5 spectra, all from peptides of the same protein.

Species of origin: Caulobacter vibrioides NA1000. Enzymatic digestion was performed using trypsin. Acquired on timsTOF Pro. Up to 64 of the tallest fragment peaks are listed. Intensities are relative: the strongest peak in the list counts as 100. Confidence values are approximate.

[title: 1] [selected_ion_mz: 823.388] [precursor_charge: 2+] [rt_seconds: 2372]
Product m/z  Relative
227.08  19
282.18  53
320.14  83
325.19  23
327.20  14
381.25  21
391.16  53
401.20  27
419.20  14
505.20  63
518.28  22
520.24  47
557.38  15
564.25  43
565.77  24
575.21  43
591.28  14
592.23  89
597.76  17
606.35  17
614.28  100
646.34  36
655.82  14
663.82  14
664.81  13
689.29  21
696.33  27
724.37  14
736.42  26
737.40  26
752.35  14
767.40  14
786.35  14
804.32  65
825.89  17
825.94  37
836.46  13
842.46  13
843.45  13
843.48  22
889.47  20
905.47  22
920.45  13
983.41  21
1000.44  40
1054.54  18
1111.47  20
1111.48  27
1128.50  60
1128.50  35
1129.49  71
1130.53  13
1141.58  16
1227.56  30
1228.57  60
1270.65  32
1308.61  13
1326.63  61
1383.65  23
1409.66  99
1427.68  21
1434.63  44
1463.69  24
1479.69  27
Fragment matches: y3 = 320.14 | y5 = 518.28 | y6 = 646.34 | y8 = 842.46 | y10 = 1054.54 | y11 = 1141.58 | b3 = 391.16 | b4 = 505.20 | b5 = 592.23 | b6 = 689.29 | b7 = 804.32 | b9 = 1000.44 | b10 = 1128.50 | b11 = 1227.56 | b12 = 1326.63 | b13 = 1427.68 | y4-H2O = 401.20 | b5-NH3 = 575.21 | b9-NH3 = 983.41 | b10-NH3 = 1111.47 | b12-H2O = 1308.61 | b13-H2O = 1409.66 | internal-PVQ = 325.19 | internal-VQV = 327.20 | b10 13C = 1129.49
Best match: NEFNSPDPVQVVTAE (confidence 99%)

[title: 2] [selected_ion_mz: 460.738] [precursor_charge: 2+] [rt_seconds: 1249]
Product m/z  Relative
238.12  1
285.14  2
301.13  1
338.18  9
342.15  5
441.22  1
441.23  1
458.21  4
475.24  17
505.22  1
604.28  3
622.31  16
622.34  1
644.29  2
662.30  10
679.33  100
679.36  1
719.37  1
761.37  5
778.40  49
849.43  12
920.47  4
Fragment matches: y2 = 338.18 | y3 = 475.24 | y4 = 622.31 | y5 = 679.33 | y6 = 778.40 | y7 = 849.43 | y3-NH3 = 458.21 | y5-NH3 = 662.30 | y6-NH3 = 761.37 | precursor = 920.47 | internal-FH = 285.14 | internal-GFH = 342.15 | internal-VGFH = 441.23 | internal-GFHY = 505.22
Best match: AAVGFHYR (confidence 99%)

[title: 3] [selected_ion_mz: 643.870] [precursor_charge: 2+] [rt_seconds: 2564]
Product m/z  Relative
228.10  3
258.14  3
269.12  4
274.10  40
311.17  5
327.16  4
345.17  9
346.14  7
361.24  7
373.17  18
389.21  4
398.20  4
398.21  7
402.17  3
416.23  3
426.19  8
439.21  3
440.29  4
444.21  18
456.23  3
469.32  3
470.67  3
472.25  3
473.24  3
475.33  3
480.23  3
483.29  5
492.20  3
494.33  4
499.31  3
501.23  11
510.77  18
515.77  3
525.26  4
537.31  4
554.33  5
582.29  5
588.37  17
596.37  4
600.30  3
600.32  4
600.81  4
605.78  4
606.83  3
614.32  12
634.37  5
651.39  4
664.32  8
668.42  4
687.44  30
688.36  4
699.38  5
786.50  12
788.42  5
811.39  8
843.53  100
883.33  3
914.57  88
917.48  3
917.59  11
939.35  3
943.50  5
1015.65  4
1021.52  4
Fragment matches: y3 = 361.24 | y5 = 588.37 | y6 = 687.44 | y7 = 786.50 | y8 = 843.53 | y9 = 914.57 | b3 = 274.10 | b4 = 373.17 | b5 = 444.21 | b6 = 501.23 | b7 = 600.30 | b8 = 699.38 | b5-H2O = 426.19 | b7-H2O = 582.29 | a4 = 345.17 | a6 = 473.24 | internal-VNII = 440.29
Best match: SDAVAGVVNIITK (confidence 99%)

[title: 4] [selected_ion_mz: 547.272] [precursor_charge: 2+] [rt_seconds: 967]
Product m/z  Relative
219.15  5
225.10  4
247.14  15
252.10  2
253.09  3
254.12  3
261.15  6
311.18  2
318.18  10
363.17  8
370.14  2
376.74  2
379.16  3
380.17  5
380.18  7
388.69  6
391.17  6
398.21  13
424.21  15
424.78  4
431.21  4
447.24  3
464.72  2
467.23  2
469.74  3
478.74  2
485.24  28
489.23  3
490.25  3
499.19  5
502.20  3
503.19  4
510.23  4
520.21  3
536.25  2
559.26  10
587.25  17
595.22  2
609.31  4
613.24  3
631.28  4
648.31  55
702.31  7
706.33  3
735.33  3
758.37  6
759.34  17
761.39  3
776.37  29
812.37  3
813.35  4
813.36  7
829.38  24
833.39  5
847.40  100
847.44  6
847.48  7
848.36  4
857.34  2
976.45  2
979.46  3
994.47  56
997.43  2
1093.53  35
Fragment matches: y2 = 261.15 | y3 = 398.21 | y4 = 485.24 | y5 = 648.31 | y6 = 776.37 | y6++ = 388.69 | y7 = 847.40 | y7++ = 424.21 | y8 = 994.47 | b2 = 247.14 | b3 = 318.18 | b5 = 609.31 | b7 = 833.39 | y4-H2O = 467.23 | y5-NH3 = 631.28 | y6-NH3 = 759.34 | y8-H2O = 976.45 | y8-NH3++ = 489.23 | a2 = 219.15 | precursor = 1093.53 | internal-SH = 225.10 | internal-YSHN = 502.20 | internal-FAQY = 510.23
Best match: VFAQYSHNK (confidence 99%)

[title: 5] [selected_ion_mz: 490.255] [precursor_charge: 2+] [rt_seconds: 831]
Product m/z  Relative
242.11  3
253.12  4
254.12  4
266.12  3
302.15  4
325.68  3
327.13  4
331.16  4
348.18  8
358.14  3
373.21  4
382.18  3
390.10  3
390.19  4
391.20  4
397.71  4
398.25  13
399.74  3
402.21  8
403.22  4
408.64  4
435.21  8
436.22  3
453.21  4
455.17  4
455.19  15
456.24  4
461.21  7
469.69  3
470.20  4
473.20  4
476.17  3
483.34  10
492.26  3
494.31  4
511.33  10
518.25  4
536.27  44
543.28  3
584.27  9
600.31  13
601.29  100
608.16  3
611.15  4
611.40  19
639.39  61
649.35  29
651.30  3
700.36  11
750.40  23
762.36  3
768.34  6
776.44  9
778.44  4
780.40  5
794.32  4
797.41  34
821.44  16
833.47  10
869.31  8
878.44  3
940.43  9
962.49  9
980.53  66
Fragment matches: y4 = 348.18 | y6 = 536.27 | y7 = 649.35 | y8 = 750.40 | y9 = 821.44 | b4 = 331.16 | y6-H2O = 518.25
Best match: ASATITSSGGK (confidence 99%)

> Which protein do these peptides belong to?
TonB-dependent outer membrane receptor (CCNA_01155, A0A0H3C8S1).

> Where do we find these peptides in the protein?
NEFNSPDPVQVVTAE (53-67), SDAVAGVVNIITK (169-181), VFAQYSHNK (452-460), AAVGFHYR (551-558), ASATITSSGGK (712-722).

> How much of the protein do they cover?
covered=56; length=977 residues; coverage=6%